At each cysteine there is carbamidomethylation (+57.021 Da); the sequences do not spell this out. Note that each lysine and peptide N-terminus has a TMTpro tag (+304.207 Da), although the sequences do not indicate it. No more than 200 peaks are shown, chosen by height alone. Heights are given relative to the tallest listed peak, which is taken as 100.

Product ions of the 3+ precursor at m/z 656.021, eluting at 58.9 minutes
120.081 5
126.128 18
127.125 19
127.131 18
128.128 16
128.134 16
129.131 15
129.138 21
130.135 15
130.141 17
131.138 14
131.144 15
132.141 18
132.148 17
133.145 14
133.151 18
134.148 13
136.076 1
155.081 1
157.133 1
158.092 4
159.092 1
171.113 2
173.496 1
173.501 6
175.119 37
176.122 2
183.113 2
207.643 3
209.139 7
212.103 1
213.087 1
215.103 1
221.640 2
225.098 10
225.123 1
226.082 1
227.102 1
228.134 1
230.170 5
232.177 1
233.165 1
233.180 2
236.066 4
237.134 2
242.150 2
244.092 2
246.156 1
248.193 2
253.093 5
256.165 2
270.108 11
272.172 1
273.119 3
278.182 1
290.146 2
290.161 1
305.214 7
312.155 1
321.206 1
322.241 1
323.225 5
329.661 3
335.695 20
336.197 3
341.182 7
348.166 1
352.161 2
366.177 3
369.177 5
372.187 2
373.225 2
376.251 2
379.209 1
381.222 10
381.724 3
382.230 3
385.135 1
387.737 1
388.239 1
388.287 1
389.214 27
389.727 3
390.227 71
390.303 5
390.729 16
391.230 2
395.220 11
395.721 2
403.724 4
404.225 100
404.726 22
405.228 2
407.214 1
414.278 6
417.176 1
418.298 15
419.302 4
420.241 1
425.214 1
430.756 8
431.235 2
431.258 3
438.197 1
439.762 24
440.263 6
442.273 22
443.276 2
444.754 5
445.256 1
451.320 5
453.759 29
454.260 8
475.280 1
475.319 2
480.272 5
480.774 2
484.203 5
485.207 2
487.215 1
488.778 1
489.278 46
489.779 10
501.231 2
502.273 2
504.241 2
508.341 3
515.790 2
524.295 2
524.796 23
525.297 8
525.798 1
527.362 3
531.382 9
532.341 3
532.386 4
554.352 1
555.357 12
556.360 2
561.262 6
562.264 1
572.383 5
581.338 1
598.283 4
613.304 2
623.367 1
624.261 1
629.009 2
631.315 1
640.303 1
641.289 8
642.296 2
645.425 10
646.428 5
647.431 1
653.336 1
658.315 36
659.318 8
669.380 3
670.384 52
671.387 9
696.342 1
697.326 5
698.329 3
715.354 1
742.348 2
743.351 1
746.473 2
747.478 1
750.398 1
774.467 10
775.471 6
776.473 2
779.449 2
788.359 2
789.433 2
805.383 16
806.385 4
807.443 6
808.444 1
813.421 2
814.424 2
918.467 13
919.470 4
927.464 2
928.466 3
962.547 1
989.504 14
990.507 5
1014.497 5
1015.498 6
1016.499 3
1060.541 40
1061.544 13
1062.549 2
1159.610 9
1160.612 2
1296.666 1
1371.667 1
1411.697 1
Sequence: HLDHVAALFPGDVDR, probability 99%
PTMs: only the fixed ones; Molecular formula: C82[13C]7H137N23[15N]2O25; Calculated mass: 1965.0393 Da; Intensity explained: 73%; Backbone bonds with an ion: 14 of 14; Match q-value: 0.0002; Taxon: Rattus norvegicus; Observed mass: 1965.041 Da; Residues whose order the peaks leave open: none
Assigned peaks: b4^2+ at 404.225, b3 at 670.384, b6^2+ at 489.278, y10 at 1060.541, y1 at 175.119, y6 at 658.315, b5^2+ at 453.759, y3 at 389.214, b7^2+ at 524.796, b1 at 442.273, b4^2+ 13C at 404.726, tag reporter at 129.138, b3^2+ at 335.695, tag reporter at 127.125, tag reporter at 127.131, tag reporter at 132.141, tag reporter at 126.128, tag reporter at 133.151, tag reporter at 132.148, tag reporter at 130.141, tag reporter at 128.134, tag reporter at 128.128, y7 at 805.383, tag reporter at 129.131, tag reporter at 130.135, tag reporter at 131.144, tag reporter at 131.138, y9 at 989.504, tag reporter at 133.145, y10 13C at 1061.544, tag reporter at 134.148, y8 at 918.467, b2 at 555.357, int PGD at 270.108, b4-18^2+ at 395.220, b6^2+ 13C at 489.779, int DH-28 at 225.098, b3 13C at 671.387, y11 at 1159.610, b7^2+ 13C at 525.297, y6-17 at 641.289, b5^2+ 13C at 454.260, y6 13C at 659.318, cleaved tag at 305.214, int HV-28 at 209.139, b4 at 807.443, a1 at 414.278, y5 at 561.262, int PGDVD at 484.203, imm(F) at 120.081, int DH at 253.093, int PGDV at 369.177, y9 13C at 990.507, b6-18^2+ at 480.272, b5-18^2+ at 444.754, y1-17 at 158.092, y8 13C at 919.470, y7 13C at 806.385, y2-17 at 273.119, int LDH at 366.177, y6^2+ at 329.661, b3^2+ 13C at 336.197, a2 at 527.362, int VAA at 242.150, y2 at 290.146, y1 13C at 176.122, b4-18^2+ 13C at 395.721, int HV at 237.134, b4^2+ 13C2 at 405.228, y11 13C at 1160.612, a4 at 779.449, b2 13C at 556.360, y10 13C2 at 1062.549, b1^2+ at 221.640, int AAL at 256.165, y4 at 504.241, y6-17 13C at 642.296, b7-18^2+ at 515.790, int VA at 171.113, b1 13C at 443.276, y7-17 at 788.359, b6-18^2+ 13C at 480.774, y3-17 at 372.187, int PGDVD 13C at 485.207, int DHV at 352.161, y12 at 1296.666, y6-18 at 640.303, int FPGD at 417.176, y4-17 at 487.215, b4 13C at 808.444, int DV at 215.103, int HVAA at 379.209, b7^2+ 13C2 at 525.798, b2^2+ at 278.182, y5 13C at 562.264, y13 at 1411.697, b8^2+ at 581.338, b5-18^2+ 13C at 445.256, int PG at 155.081

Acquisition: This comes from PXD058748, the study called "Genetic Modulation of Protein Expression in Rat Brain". Derived from Rattus norvegicus. Sample details: material: whole brain. Digestion was done with trypsin. Recorded with HCD fragmentation (instrument: Orbitrap Fusion).